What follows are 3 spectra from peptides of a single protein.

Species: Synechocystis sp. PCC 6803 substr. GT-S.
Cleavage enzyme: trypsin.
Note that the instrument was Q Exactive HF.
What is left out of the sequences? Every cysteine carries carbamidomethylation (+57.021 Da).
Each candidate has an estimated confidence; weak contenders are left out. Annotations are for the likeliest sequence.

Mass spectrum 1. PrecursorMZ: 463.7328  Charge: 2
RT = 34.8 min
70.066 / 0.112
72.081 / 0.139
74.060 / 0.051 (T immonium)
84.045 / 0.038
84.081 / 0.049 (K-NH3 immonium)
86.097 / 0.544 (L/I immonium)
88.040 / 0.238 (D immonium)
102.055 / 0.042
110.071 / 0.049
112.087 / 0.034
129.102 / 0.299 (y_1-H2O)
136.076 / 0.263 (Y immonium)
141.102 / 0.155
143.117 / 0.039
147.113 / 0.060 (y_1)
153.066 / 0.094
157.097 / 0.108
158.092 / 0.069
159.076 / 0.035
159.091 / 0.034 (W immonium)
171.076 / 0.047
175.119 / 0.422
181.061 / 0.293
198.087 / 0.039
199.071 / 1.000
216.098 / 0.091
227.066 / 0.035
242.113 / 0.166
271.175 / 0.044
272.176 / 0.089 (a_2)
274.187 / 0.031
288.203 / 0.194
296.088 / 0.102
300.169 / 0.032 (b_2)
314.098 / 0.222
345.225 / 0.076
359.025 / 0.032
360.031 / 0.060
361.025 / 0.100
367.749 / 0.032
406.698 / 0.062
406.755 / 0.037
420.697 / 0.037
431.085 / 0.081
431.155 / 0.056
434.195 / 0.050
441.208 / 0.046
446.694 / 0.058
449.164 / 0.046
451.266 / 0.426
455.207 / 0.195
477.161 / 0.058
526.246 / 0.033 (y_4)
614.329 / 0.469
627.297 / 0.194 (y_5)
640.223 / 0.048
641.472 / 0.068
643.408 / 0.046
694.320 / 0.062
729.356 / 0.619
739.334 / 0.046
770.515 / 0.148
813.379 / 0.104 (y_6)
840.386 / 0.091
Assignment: IWTDTYK
Reliability: very high

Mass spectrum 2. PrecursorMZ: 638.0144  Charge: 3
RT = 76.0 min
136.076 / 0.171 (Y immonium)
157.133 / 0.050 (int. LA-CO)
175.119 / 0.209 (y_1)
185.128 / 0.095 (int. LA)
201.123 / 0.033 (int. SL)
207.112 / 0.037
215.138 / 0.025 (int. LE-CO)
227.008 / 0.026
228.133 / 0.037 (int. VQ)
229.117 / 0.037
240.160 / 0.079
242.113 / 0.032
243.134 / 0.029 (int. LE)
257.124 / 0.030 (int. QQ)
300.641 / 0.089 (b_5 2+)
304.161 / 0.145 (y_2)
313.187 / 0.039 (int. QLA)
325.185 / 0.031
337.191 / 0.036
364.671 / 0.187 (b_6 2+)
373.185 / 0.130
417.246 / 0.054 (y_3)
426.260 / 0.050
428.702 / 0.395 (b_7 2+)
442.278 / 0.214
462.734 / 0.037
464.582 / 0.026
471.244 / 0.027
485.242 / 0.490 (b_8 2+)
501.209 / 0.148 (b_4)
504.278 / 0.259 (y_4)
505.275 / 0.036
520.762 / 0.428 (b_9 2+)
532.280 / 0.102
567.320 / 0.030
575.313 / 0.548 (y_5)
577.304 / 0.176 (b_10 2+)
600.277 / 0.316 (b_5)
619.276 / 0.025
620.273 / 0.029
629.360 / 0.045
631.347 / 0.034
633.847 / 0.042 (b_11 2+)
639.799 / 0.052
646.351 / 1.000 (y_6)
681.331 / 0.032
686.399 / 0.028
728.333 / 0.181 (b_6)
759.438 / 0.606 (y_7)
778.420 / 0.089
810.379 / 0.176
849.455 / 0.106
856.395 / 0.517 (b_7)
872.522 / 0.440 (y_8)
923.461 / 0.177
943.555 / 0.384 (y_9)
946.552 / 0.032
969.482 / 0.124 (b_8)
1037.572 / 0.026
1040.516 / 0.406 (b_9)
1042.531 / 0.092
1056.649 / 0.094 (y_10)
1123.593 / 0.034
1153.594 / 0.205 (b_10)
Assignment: HAEYVQQLALLAASLER
Reliability: very high

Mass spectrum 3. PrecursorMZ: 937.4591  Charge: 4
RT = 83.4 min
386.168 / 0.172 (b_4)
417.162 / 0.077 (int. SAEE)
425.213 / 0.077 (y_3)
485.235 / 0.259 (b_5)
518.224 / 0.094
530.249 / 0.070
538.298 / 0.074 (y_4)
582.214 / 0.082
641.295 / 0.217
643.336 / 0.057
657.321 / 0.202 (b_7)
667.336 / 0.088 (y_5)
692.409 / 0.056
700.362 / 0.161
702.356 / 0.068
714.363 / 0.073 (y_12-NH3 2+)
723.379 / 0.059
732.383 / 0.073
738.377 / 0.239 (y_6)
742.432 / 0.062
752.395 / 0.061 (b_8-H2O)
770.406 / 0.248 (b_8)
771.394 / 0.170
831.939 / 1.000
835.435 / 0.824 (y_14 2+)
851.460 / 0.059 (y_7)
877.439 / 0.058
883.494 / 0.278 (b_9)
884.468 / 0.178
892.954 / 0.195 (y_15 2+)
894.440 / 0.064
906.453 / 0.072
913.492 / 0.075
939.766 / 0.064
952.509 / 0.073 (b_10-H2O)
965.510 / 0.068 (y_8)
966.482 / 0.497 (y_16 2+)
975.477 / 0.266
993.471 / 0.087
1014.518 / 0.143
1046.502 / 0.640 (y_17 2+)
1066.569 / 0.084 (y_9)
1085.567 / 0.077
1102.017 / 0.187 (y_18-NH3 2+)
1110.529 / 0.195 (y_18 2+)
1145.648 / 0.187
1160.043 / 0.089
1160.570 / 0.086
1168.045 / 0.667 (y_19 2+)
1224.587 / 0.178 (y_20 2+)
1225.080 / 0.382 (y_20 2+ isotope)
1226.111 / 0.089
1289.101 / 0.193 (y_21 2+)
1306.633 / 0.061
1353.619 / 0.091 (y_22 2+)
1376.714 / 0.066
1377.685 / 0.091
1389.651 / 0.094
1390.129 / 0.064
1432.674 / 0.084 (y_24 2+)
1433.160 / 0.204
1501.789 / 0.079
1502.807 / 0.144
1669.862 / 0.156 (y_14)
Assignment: ADAQVTALLSAEEIDQCFDPQQHLTNLAEIYSR
Reliability: very high

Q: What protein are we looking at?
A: Adenylosuccinate lyase (purB, P74384).

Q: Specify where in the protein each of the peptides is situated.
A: IWTDTYK (13-19), HAEYVQQLALLAASLER (219-235), ADAQVTALLSAEEIDQCFDPQQHLTNLAEIYSR (396-428).

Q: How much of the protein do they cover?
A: Residue count: 57 covered of 431 total (13%).